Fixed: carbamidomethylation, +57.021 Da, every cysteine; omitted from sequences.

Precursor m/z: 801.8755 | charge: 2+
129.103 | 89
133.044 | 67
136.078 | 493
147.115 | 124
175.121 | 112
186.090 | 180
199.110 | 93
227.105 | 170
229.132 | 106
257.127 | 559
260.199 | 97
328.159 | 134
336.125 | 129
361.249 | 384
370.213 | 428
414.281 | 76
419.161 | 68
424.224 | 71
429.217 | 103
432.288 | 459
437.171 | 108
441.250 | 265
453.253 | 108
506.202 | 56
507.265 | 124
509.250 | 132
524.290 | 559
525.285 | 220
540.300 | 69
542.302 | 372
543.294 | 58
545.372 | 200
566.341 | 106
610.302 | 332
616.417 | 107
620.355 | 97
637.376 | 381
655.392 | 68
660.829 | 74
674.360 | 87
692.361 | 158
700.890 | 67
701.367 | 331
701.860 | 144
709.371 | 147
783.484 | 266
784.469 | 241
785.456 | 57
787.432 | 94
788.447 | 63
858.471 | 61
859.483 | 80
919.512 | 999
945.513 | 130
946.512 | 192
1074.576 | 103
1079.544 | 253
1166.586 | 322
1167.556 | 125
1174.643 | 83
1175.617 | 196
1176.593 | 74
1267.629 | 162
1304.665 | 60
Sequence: DGYTSCPLVTGYNR (almost certain, 99%)
Formula: C68H103N19O24S; Calculated monoisotopic mass: 1601.7144 Da; Precursor mass error: +13.7 ppm; Share of listed intensity explained: 28%; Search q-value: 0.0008; Precursor neutral mass: 1601.736 Da; Termini: one end was not made by the enzyme; Order not shown by the fragments: D1-Y3, P7-L8, G11-N13
Marked peaks:
129.103 | 89 ?
133.044 | 67 immonium C(cam)
136.078 | 493 immonium Y
147.115 | 124 ?
175.121 | 112 y1
186.090 | 180 ?
199.110 | 93 ?
227.105 | 170 ?
229.132 | 106 ?
257.127 | 559 ?
260.199 | 97 ?
328.159 | 134 ?
336.125 | 129 b3
361.249 | 384 ?
370.213 | 428 ?
414.281 | 76 ?
419.161 | 68 b4-H2O
424.224 | 71 ?
429.217 | 103 ?
432.288 | 459 ?
437.171 | 108 b4
441.250 | 265 ?
453.253 | 108 ?
506.202 | 56 ?
507.265 | 124 ?
509.250 | 132 y4
524.290 | 559 ?
525.285 | 220 ?
540.300 | 69 ?
542.302 | 372 ?
543.294 | 58 ?
545.372 | 200 ?
566.341 | 106 ?
610.302 | 332 y5
616.417 | 107 ?
620.355 | 97 ?
637.376 | 381 ?
655.392 | 68 ?
660.829 | 74 ?
674.360 | 87 ?
692.361 | 158 ?
700.890 | 67 ?
701.367 | 331 ?
701.860 | 144 ?
709.371 | 147 y6
783.484 | 266 ?
784.469 | 241 ?
785.456 | 57 ?
787.432 | 94 ?
788.447 | 63 ?
858.471 | 61 ?
859.483 | 80 ?
919.512 | 999 y8
945.513 | 130 ?
946.512 | 192 ?
1074.576 | 103 ?
1079.544 | 253 y9
1166.586 | 322 y10
1167.556 | 125 ?
1174.643 | 83 ?
1175.617 | 196 ?
1176.593 | 74 ?
1267.629 | 162 y11
1304.665 | 60 ?

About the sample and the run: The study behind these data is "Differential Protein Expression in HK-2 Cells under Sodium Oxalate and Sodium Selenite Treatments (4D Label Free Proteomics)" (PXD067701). Sample origin: Homo sapiens. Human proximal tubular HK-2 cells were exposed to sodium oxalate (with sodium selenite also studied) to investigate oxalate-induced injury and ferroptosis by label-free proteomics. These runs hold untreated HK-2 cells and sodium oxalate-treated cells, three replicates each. Recorded for this sample: strain: HK-2; material: cells; treatment: sodium oxalate. Digestion enzyme: trypsin. The peptide ions were fragmented by HCD; the mass spectrometer was Q Exactive.